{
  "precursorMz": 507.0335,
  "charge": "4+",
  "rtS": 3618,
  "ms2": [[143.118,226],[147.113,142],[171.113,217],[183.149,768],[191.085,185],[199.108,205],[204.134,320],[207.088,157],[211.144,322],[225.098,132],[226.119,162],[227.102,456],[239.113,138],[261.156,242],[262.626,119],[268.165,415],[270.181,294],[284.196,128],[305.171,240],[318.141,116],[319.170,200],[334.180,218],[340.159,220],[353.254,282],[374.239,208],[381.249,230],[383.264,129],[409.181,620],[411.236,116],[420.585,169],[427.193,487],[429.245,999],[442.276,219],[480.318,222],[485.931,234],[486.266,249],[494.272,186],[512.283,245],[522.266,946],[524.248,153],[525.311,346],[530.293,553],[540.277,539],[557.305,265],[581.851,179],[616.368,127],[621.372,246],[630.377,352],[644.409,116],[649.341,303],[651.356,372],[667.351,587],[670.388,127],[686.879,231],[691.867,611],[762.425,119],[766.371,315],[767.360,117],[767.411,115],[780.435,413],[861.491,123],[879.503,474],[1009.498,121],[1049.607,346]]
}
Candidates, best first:
  TTHSIPEPLGIVIHTPQGK: 0.99
Mods: none | Formula: C91H149N25O27 | Calculated monoisotopic mass: 2024.1055 Da | Precursor error: -0.3 ppm | Explained intensity: 75% | Species: Streptococcus mutans | Residues the ladder does not order: T1-H3, G10-I11, P16-Q17
Assignments: 147.113 y_1, 204.134 y_2, 429.245 y_4, 530.293 y_5, 667.351 y_6, 334.180 y_6^2+, 780.435 y_7, 879.503 y_8, 1049.607 y_10, 525.311 y_10^2+, 581.851 y_11^2+, 630.377 y_12^2+, 420.585 y_12^3+, 340.159 b_3, 427.193 b_4, 540.277 b_5, 319.170 b_6^2+, 766.371 b_7, 411.236 y_4-18, 512.283 y_5-18, 649.341 y_6-18, 762.425 y_7-18, 861.491 y_8-18, 621.372 y_12-18^2+, 409.181 b_4-18, 522.266 b_5-18, 143.118 internal LG-28, 171.113 internal LG, 183.149 internal IP-28, 199.108 internal TP, 207.088 internal HS-18, 211.144 internal IP, 225.098 internal HS, 226.119 internal PQ, 227.102 internal PE, 239.113 internal TH, 268.165 internal PLG, 270.181 internal GIV, 284.196 internal LGI, 381.249 internal PLGI, 383.264 internal LGIV, 480.318 internal PLGIV

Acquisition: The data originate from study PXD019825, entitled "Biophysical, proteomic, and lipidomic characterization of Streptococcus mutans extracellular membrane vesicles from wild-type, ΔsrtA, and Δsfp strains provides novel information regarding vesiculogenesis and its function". The analysed material came from Streptococcus mutans serotype C. Sample conditions: material: cytoplasmic membrane; medium: Terleckyj defined medium; genotype: sfp deletion. Digestion enzyme: trypsin. Mass spectrometer: Q Exactive HF.